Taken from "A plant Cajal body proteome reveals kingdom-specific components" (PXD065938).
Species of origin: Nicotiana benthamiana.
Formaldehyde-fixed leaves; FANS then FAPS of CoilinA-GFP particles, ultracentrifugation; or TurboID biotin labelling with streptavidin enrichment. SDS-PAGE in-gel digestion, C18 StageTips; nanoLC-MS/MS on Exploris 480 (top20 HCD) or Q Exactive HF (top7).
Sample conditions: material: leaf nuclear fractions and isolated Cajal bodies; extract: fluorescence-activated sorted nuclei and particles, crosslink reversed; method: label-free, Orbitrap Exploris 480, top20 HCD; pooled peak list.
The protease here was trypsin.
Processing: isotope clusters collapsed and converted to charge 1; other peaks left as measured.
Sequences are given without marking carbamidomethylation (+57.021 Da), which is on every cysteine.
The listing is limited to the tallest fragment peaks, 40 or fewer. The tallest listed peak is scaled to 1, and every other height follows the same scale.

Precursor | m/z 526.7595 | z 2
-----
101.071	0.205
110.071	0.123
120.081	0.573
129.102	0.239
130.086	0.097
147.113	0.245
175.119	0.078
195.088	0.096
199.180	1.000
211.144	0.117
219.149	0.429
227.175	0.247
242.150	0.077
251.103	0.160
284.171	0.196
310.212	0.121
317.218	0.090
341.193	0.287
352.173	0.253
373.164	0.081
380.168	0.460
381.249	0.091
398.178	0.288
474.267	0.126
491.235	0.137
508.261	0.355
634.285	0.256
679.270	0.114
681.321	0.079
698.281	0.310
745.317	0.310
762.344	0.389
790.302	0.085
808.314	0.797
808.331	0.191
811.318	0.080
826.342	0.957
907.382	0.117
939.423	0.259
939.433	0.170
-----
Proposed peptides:
* LLQM[+15.9949]M[+15.9949]QEK - 0.99
PTMs: oxidation on M4 and oxidation on M5 | Formula: C43H77N11O15S2 | Calculated monoisotopic mass: 1051.5042 Da | Precursor mass error: +0.2 ppm | Precursor neutral mass: 1051.504 Da
Peak annotations:
101.071	imm(Q)
129.102	y1-H2O
130.086	y1-NH3
147.113	y1
199.180	a2
227.175	b2
634.285	y5-CH4SO
698.281	y5
762.344	y6-CH4SO
808.331	y6-H2O
826.342	y6
939.423	y7